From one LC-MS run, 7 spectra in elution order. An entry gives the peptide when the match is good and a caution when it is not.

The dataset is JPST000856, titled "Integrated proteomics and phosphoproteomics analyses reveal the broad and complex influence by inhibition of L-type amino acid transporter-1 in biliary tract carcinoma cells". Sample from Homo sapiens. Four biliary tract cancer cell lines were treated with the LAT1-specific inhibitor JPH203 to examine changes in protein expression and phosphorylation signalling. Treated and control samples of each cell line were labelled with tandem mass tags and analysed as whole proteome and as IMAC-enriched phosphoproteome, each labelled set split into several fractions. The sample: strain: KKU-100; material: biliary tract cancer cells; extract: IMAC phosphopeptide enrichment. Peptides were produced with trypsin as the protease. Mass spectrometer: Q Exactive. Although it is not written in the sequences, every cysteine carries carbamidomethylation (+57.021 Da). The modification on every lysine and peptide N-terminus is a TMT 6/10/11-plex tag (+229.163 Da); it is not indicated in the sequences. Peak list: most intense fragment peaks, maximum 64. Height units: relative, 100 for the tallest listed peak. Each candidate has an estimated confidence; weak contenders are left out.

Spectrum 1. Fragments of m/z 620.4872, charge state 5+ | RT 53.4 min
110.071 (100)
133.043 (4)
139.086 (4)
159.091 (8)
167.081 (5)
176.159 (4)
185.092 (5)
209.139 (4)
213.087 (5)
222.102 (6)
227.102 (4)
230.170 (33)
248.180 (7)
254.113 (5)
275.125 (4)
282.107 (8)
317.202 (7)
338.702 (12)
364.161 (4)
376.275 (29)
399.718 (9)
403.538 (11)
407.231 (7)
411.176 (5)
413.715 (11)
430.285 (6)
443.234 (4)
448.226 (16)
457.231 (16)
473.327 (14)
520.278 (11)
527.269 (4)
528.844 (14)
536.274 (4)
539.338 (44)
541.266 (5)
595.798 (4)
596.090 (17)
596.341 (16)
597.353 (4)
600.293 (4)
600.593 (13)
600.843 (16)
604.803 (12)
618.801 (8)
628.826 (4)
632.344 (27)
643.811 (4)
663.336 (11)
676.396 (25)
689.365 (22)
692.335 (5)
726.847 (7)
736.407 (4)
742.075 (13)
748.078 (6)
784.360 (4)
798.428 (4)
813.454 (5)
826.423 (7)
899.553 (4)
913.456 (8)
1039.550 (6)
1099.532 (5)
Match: SISDGHSWHVPDS(+79.97)PSCPEHHYK isolated at M+1
Probability: 99%
Theoretical neutral mass: 3096.3955 Da; Protein match: Nesprin-2 (SYNE2, Q8WXH0); Order not fixed by the main ion series: S3-D4, V10-S13, P17-E18
Fragment matches:
110.071 (100) immonium H
133.043 (4) immonium C(cam)
139.086 (4) unknown
159.091 (8) immonium W
167.081 (5) int(PS-H2O)
176.159 (4) unknown
185.092 (5) int(PS)
209.139 (4) unknown
213.087 (5) int(PD)
222.102 (6) unknown
227.102 (4) int(PE)
230.170 (33) whole tag
248.180 (7) unknown
254.113 (5) unknown
275.125 (4) int(HH)
282.107 (8) unknown
317.202 (7) b1
338.702 (12) y3(2+)
364.161 (4) int(PEH)
376.275 (29) y1
399.718 (9) unknown
403.538 (11) unknown
407.231 (7) y4(2+)
411.176 (5) int(HSW)
413.715 (11) b6(2+)
430.285 (6) b2
443.234 (4) unknown
448.226 (16) b7-H2O(2+)
457.231 (16) b7(2+)
473.327 (14) unknown
520.278 (11) y6(2+)
527.269 (4) unknown
528.844 (14) unknown
536.274 (4) unknown
539.338 (44) y2
541.266 (5) b8-H2O(2+)
595.798 (4) unknown
596.090 (17) unknown
596.341 (16) unknown
597.353 (4) unknown
600.293 (4) y7(2+)
600.593 (13) unknown
600.843 (16) unknown
604.803 (12) unknown
618.801 (8) b9(2+)
628.826 (4) unknown
632.344 (27) b4
643.811 (4) y8(2+)
663.336 (11) unknown
676.396 (25) y3
689.365 (22) b5
692.335 (5) y9(2+)
726.847 (7) y10-H3PO4(2+)
736.407 (4) unknown
742.075 (13) unknown
748.078 (6) unknown
784.360 (4) y11-H3PO4(2+)
798.428 (4) a6
813.454 (5) y4
826.423 (7) b6
899.553 (4) unknown
913.456 (8) b7
1039.550 (6) y6
1099.532 (5) b8

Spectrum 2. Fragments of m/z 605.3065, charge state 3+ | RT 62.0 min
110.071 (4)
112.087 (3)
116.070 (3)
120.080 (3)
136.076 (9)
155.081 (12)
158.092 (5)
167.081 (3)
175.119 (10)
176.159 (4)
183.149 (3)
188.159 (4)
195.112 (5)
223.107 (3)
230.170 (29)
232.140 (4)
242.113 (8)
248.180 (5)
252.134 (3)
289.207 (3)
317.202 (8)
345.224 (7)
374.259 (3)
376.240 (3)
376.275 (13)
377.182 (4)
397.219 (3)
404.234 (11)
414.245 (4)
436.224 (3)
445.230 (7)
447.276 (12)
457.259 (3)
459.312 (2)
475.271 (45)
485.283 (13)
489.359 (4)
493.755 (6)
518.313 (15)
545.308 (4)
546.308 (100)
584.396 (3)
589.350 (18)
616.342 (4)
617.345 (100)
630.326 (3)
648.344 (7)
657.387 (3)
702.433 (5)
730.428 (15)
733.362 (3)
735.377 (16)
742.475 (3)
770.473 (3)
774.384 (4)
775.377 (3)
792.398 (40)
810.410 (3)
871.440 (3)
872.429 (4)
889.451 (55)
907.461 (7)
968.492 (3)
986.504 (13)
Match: SSAAALPPGSYAS(+79.97)LGR
Probability: 98%
Theoretical neutral mass: 1812.8974 Da; Protein match: CLIP-associating protein 1 (CLASP1, Q7Z460); Order not fixed by the main ion series: P7-S13
Fragment matches:
110.071 (4) unknown
112.087 (3) immonium R-NH3
116.070 (3) unknown
120.080 (3) unknown
136.076 (9) immonium Y
155.081 (12) int(PG)
158.092 (5) y1-NH3
167.081 (3) unknown
175.119 (10) y1
176.159 (4) unknown
183.149 (3) unknown
188.159 (4) unknown
195.112 (5) int(PP)
223.107 (3) unknown
230.170 (29) whole tag
232.140 (4) y2
242.113 (8) int(PGS)
248.180 (5) unknown
252.134 (3) int(PPG)
289.207 (3) a1
317.202 (8) b1
345.224 (7) y3
374.259 (3) unknown
376.240 (3) a2
376.275 (13) unknown
377.182 (4) unknown
397.219 (3) unknown
404.234 (11) b2
414.245 (4) y4-H3PO4
436.224 (3) unknown
445.230 (7) y9-H3PO4(2+)
447.276 (12) a3
457.259 (3) b3-H2O
459.312 (2) unknown
475.271 (45) b3
485.283 (13) y5-H3PO4
489.359 (4) unknown
493.755 (6) y10-H3PO4(2+)
518.313 (15) a4
545.308 (4) unknown
546.308 (100) b4
584.396 (3) unknown
589.350 (18) a5
616.342 (4) unknown
617.345 (100) b5
630.326 (3) unknown
648.344 (7) y6-H3PO4
657.387 (3) unknown
702.433 (5) a6
730.428 (15) b6
733.362 (3) unknown
735.377 (16) y7-H3PO4
742.475 (3) unknown
770.473 (3) unknown
774.384 (4) unknown
775.377 (3) unknown
792.398 (40) y8-H3PO4
810.410 (3) unknown
871.440 (3) unknown
872.429 (4) unknown
889.451 (55) y9-H3PO4
907.461 (7) p(2+)
968.492 (3) unknown
986.504 (13) y10-H3PO4

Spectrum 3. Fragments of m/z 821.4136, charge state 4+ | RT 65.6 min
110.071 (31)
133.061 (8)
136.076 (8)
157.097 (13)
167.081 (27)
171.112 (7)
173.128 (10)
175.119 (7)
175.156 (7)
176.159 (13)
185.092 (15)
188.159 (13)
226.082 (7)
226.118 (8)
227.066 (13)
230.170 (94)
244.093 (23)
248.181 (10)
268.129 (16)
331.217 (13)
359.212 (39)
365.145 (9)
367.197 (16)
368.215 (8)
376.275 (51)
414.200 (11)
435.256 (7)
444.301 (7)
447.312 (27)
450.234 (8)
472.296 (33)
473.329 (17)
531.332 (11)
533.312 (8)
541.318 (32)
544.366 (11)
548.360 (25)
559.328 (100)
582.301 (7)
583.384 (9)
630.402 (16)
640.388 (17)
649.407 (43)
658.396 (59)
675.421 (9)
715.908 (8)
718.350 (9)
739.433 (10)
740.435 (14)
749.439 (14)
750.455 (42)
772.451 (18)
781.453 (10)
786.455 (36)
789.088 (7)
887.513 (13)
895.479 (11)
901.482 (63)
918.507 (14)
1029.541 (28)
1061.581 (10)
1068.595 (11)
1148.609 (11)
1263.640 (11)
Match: ELSVQDQPSLS(+79.97)PTSLQNSSSHTTTAK isolated at M+1
Probability: 50%
Other candidates: ELSVQDQPS(+79.97)LSPTSLQNSSSHTTTAK isolated at M+1 15%; ELSVQDQPSLSPTS(+79.97)LQNSSSHTTTAK isolated at M+1 10%; ELSVQDQPS(+79.97)LSPTSLQN(+0.98)SSSHTTTAK 10%
Protein match: CCR4-NOT transcription complex subunit 4 (CNOT4, O95628)
Fragment matches (top candidate):
110.071 (31) immonium H
133.061 (8) unknown
136.076 (8) unknown
157.097 (13) int(PS-CO)
167.081 (27) int(PS-H2O)
171.112 (7) unknown
173.128 (10) unknown
175.119 (7) unknown
175.156 (7) unknown
176.159 (13) unknown
185.092 (15) int(PS)
188.159 (13) unknown
226.082 (7) unknown
226.118 (8) int(QP)
227.066 (13) unknown
230.170 (94) whole tag
244.093 (23) int(QD)
248.181 (10) unknown
268.129 (16) unknown
331.217 (13) a1
359.212 (39) b1
365.145 (9) unknown
367.197 (16) unknown
368.215 (8) unknown
376.275 (51) y1
414.200 (11) unknown
435.256 (7) y6-H2O(2+)
444.301 (7) a2
447.312 (27) y2
450.234 (8) unknown
472.296 (33) b2
473.329 (17) unknown
531.332 (11) a3
533.312 (8) unknown
541.318 (32) b3-H2O
544.366 (11) unknown
548.360 (25) y3
559.328 (100) b3
582.301 (7) unknown
583.384 (9) unknown
630.402 (16) a4
640.388 (17) b4-H2O
649.407 (43) y4
658.396 (59) b4
675.421 (9) unknown
715.908 (8) unknown
718.350 (9) unknown
739.433 (10) unknown
740.435 (14) unknown
749.439 (14) unknown
750.455 (42) y5
772.451 (18) unknown
781.453 (10) unknown
786.455 (36) b5
789.088 (7) unknown
887.513 (13) y6
895.479 (11) unknown
901.482 (63) b6
918.507 (14) unknown
1029.541 (28) b7
1061.581 (10) y8
1068.595 (11) unknown
1148.609 (11) y9
1263.640 (11) y22-H3PO4(2+)

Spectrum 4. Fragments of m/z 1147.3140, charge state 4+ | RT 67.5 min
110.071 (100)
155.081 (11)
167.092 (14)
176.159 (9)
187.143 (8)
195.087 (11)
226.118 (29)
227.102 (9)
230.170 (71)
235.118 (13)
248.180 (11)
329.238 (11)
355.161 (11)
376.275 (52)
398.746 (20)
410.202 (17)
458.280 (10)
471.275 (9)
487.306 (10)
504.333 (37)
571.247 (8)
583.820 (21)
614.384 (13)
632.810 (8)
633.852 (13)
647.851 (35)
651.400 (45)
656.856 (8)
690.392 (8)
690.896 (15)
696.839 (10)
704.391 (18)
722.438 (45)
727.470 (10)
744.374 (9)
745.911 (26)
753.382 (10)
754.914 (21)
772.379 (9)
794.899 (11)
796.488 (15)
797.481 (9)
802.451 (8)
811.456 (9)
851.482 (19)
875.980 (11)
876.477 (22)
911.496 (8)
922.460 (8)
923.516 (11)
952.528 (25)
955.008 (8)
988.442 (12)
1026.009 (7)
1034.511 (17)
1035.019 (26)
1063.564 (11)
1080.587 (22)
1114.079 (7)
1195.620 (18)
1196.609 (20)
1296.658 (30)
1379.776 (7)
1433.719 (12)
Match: VERLS(+79.97)SGPEQITLEASSTEGHPGAPSPQHTDQTEAFQK isolated at M+1
Probability: 85%
Other candidates: VERLSS(+79.97)GPEQITLEASSTEGHPGAPSPQHTDQTEAFQK isolated at M+1 10%
The fragments leave the site open.
Theoretical neutral mass: 4584.2175 Da; Protein match: Pyridoxal-dependent decarboxylase domain-containing protein 1 (PDXDC1, Q6P996); Order not fixed by the main ion series: S5-E9, T12-H21, P22-Q28
Fragment matches (top candidate):
110.071 (100) immonium H
155.081 (11) int(GP)
167.092 (14) int(GH-CO)
176.159 (9) unknown
187.143 (8) unknown
195.087 (11) int(GH)
226.118 (29) int(PQ)
227.102 (9) int(PE)
230.170 (71) whole tag
235.118 (13) int(HP)
248.180 (11) unknown
329.238 (11) b1
355.161 (11) int(PEQ)
376.275 (52) y1
398.746 (20) b5-H3PO4(2+)
410.202 (17) int(PSPQ)
458.280 (10) b2
471.275 (9) unknown
487.306 (10) y2-NH3
504.333 (37) y2
571.247 (8) unknown
583.820 (21) b9-H3PO4(2+)
614.384 (13) b3
632.810 (8) b9(2+)
633.852 (13) unknown
647.851 (35) b10-H3PO4(2+)
651.400 (45) y3
656.856 (8) unknown
690.392 (8) unknown
690.896 (15) unknown
696.839 (10) b10(2+)
704.391 (18) b11-H3PO4(2+)
722.438 (45) y4
727.470 (10) b4
744.374 (9) b11-H2O(2+)
745.911 (26) unknown
753.382 (10) b11(2+)
754.914 (21) b12-H3PO4(2+)
772.379 (9) unknown
794.899 (11) b12-H2O(2+)
796.488 (15) b5-H3PO4
797.481 (9) unknown
802.451 (8) unknown
811.456 (9) b13-H3PO4(2+)
851.482 (19) y5
875.980 (11) b14-H3PO4(2+)
876.477 (22) b14-H3PO4(2+) iso1
911.496 (8) b15-H3PO4(2+)
922.460 (8) unknown
923.516 (11) unknown
952.528 (25) y6
955.008 (8) b16-H3PO4(2+)
988.442 (12) unknown
1026.009 (7) y17-NH3(2+)
1034.511 (17) y17(2+)
1035.019 (26) y17(2+) iso1
1063.564 (11) y7-NH3
1080.587 (22) y7
1114.079 (7) unknown
1195.620 (18) y8
1196.609 (20) unknown
1296.658 (30) y9
1379.776 (7) unknown
1433.719 (12) y10

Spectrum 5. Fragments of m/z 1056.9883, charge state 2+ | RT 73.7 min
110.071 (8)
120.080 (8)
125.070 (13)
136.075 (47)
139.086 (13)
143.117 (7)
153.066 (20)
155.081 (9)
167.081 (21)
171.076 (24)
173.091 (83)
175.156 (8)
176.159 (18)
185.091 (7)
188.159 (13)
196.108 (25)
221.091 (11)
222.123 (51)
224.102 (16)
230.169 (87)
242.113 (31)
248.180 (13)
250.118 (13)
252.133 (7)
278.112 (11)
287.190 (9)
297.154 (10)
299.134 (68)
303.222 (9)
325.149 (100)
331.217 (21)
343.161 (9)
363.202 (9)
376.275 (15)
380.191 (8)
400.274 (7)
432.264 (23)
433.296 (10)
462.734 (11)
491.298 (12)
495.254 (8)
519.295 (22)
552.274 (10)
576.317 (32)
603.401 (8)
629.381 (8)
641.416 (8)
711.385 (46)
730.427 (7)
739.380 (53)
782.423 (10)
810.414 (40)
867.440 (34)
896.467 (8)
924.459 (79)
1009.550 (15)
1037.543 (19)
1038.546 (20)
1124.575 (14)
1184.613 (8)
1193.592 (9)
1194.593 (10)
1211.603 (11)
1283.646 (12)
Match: TTSGYAGGLSSAYGGLTS(+79.97)PG
Probability: 90%
Theoretical neutral mass: 2111.9615 Da; Protein match: Keratin, type II cytoskeletal 8 (KRT8, P05787); Order not fixed by the main ion series: A12-S18, P19-G20
Fragment matches:
110.071 (8) unknown
120.080 (8) unknown
125.070 (13) unknown
136.075 (47) immonium Y
139.086 (13) unknown
143.117 (7) unknown
153.066 (20) unknown
155.081 (9) y2-H2O
167.081 (21) unknown
171.076 (24) unknown
173.091 (83) y2
175.156 (8) unknown
176.159 (18) unknown
185.091 (7) unknown
188.159 (13) unknown
196.108 (25) unknown
221.091 (11) unknown
222.123 (51) unknown
224.102 (16) unknown
230.169 (87) whole tag
242.113 (31) y3-H3PO4
248.180 (13) unknown
250.118 (13) unknown
252.133 (7) unknown
278.112 (11) int(YGG)
287.190 (9) unknown
297.154 (10) unknown
299.134 (68) unknown
303.222 (9) a1
325.149 (100) unknown
331.217 (21) b1
343.161 (9) y4-H3PO4
363.202 (9) unknown
376.275 (15) unknown
380.191 (8) unknown
400.274 (7) unknown
432.264 (23) b2
433.296 (10) unknown
462.734 (11) unknown
491.298 (12) a3
495.254 (8) unknown
519.295 (22) b3
552.274 (10) unknown
576.317 (32) b4
603.401 (8) unknown
629.381 (8) unknown
641.416 (8) unknown
711.385 (46) a5
730.427 (7) unknown
739.380 (53) b5
782.423 (10) a6
810.414 (40) b6
867.440 (34) b7
896.467 (8) a8
924.459 (79) b8
1009.550 (15) a9
1037.543 (19) b9
1038.546 (20) b9 iso1
1124.575 (14) b10
1184.613 (8) unknown
1193.592 (9) b11-H2O
1194.593 (10) b11-H2O iso1
1211.603 (11) b11
1283.646 (12) unknown

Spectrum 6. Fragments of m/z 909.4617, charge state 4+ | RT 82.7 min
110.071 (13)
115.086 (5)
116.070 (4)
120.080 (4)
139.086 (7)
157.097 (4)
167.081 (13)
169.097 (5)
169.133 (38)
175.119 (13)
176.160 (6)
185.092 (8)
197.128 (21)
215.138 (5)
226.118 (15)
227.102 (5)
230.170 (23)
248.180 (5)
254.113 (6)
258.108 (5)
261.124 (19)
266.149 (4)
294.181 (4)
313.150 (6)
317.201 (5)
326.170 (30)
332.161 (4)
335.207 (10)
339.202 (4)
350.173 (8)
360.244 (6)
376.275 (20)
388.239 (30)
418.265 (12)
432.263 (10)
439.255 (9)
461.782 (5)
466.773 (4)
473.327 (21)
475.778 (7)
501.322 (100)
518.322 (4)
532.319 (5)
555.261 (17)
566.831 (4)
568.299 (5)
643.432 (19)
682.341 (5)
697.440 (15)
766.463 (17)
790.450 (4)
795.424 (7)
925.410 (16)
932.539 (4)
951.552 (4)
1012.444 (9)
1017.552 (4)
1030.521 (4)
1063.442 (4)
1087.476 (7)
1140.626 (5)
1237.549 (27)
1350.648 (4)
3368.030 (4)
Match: SALPVS(+79.97)PSISSAPVPVEIENLPQSPGTDQHDR isolated at M+1
Probability: 90%
Theoretical neutral mass: 3632.7926 Da; Protein match: Band 4.1-like protein 5 (EPB41L5, Q9HCM4); Order not fixed by the main ion series: P4-V5, S6-N20, P22-Q23, P25-D28, Q29-D31
Fragment matches:
110.071 (13) immonium H
115.086 (5) unknown
116.070 (4) unknown
120.080 (4) unknown
139.086 (7) unknown
157.097 (4) int(PS-CO)
167.081 (13) int(PS-H2O)
169.097 (5) int(AP)
169.133 (38) int(PV-CO)
175.119 (13) y1
176.160 (6) unknown
185.092 (8) int(PS)
197.128 (21) int(PV)
215.138 (5) unknown
226.118 (15) int(PQ)
227.102 (5) unknown
230.170 (23) whole tag
248.180 (5) unknown
254.113 (6) unknown
258.108 (5) unknown
261.124 (19) unknown
266.149 (4) unknown
294.181 (4) int(PVP)
313.150 (6) int(PQS)
317.201 (5) b1
326.170 (30) int(PVE)
332.161 (4) unknown
335.207 (10) unknown
339.202 (4) int(LPQ)
350.173 (8) unknown
360.244 (6) a2
376.275 (20) unknown
388.239 (30) b2
418.265 (12) unknown
432.263 (10) unknown
439.255 (9) int(PVEI)
461.782 (5) unknown
466.773 (4) unknown
473.327 (21) a3
475.778 (7) unknown
501.322 (100) b3
518.322 (4) unknown
532.319 (5) unknown
555.261 (17) y4
566.831 (4) unknown
568.299 (5) int(PVEIE)
643.432 (19) unknown
682.341 (5) int(PVEIEN)
697.440 (15) b5
766.463 (17) b6-H3PO4
790.450 (4) unknown
795.424 (7) unknown
925.410 (16) y8
932.539 (4) unknown
951.552 (4) unknown
1012.444 (9) y9
1017.552 (4) unknown
1030.521 (4) b8-H2O
1063.442 (4) unknown
1087.476 (7) unknown
1140.626 (5) unknown
1237.549 (27) y11
1350.648 (4) y12
3368.030 (4) unknown

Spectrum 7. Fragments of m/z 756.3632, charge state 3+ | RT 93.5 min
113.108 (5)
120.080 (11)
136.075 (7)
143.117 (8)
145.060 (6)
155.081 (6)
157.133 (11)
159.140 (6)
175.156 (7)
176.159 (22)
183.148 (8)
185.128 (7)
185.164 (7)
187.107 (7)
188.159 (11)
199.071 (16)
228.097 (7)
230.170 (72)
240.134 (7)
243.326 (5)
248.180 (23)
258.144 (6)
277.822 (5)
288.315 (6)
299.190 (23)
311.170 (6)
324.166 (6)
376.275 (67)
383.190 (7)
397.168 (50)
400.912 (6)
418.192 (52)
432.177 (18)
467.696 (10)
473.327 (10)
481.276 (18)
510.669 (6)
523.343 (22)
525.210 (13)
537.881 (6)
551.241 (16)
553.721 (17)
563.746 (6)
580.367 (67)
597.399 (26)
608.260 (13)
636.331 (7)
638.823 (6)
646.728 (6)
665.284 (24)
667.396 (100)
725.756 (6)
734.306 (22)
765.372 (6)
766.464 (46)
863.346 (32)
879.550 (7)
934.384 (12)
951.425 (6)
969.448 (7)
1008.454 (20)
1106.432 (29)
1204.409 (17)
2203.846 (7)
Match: S(+79.97)PGGGS(+79.97)EAN(+0.98)GLALVSGFK
Probability: 90%
Theoretical neutral mass: 2266.0689 Da; Protein match: Tight junction protein ZO-3 (TJP3, O95049); Order not fixed by the main ion series: P2-G3, S6-G10, L11-A12
Fragment matches:
113.108 (5) unknown
120.080 (11) immonium F
136.075 (7) unknown
143.117 (8) unknown
145.060 (6) int(SG)
155.081 (6) int(PG)
157.133 (11) int(LA-CO)
159.140 (6) unknown
175.156 (7) unknown
176.159 (22) unknown
183.148 (8) unknown
185.128 (7) int(LA)
185.164 (7) unknown
187.107 (7) int(VS)
188.159 (11) unknown
199.071 (16) unknown
228.097 (7) unknown
230.170 (72) whole tag
240.134 (7) unknown
243.326 (5) unknown
248.180 (23) unknown
258.144 (6) unknown
277.822 (5) unknown
288.315 (6) unknown
299.190 (23) unknown
311.170 (6) unknown
324.166 (6) unknown
376.275 (67) y1
383.190 (7) unknown
397.168 (50) b1
400.912 (6) unknown
418.192 (52) unknown
432.177 (18) unknown
467.696 (10) unknown
473.327 (10) unknown
481.276 (18) unknown
510.669 (6) unknown
523.343 (22) y2
525.210 (13) unknown
537.881 (6) unknown
551.241 (16) b3
553.721 (17) unknown
563.746 (6) unknown
580.367 (67) y3
597.399 (26) unknown
608.260 (13) b4
636.331 (7) unknown
638.823 (6) unknown
646.728 (6) unknown
665.284 (24) b5
667.396 (100) y4
725.756 (6) unknown
734.306 (22) b6-H3PO4
765.372 (6) unknown
766.464 (46) y5
863.346 (32) b7-H3PO4
879.550 (7) y6
934.384 (12) b8-H3PO4
951.425 (6) unknown
969.448 (7) unknown
1008.454 (20) unknown
1106.432 (29) b10-H3PO4
1204.409 (17) b10
2203.846 (7) unknown